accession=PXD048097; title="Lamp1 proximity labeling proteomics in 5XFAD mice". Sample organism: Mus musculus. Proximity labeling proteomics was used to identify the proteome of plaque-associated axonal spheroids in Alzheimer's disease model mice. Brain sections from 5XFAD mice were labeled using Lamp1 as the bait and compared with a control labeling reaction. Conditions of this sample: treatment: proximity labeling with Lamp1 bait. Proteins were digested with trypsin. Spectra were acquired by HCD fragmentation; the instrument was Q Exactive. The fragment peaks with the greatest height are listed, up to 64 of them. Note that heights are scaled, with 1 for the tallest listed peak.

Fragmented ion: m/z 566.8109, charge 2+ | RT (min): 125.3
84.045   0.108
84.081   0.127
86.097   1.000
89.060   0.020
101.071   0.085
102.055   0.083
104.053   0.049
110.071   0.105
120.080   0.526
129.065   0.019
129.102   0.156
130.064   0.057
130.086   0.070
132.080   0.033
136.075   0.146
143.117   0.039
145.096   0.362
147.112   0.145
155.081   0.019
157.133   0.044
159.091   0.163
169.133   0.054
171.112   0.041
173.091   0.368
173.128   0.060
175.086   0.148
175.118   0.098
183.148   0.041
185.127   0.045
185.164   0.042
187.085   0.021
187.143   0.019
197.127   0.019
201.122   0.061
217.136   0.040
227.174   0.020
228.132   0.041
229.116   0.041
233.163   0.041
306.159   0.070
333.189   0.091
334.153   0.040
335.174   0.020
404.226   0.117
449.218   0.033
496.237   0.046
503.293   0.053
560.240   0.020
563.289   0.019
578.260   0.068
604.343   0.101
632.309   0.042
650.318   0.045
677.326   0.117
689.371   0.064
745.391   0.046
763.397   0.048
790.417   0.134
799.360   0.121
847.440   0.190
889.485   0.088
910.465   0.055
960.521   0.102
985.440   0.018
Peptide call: TALGWTVAWK
How sure: secure, 99%
Molecular formula: C55H81N13O13 | Matched intensity: 55% | From protein: Streptavidin (P22629) | Position in protein: 95-104 | Species: Streptomyces avidinii | Precursor neutral mass: 1131.607 Da | Order not fixed by the main ion series: T1-A2
What each peak is:
m/z 84.081: K-NH3 immonium
m/z 86.097: L/I immonium
m/z 129.102: y1-H2O
m/z 130.086: y1-NH3
m/z 143.117: internal LG-CO
m/z 145.096: a2
m/z 147.112: y1
m/z 155.081: b2-H2O
m/z 157.133: internal AL-CO
m/z 159.091: W immonium
m/z 171.112: internal LG
m/z 173.091: b2
m/z 173.128: internal TV-CO
m/z 185.127: internal AL
m/z 201.122: internal TV
m/z 333.189: y2
m/z 404.226: y3
m/z 503.293: y4
m/z 604.343: y5
m/z 790.417: y6
m/z 847.440: y7
m/z 960.521: y8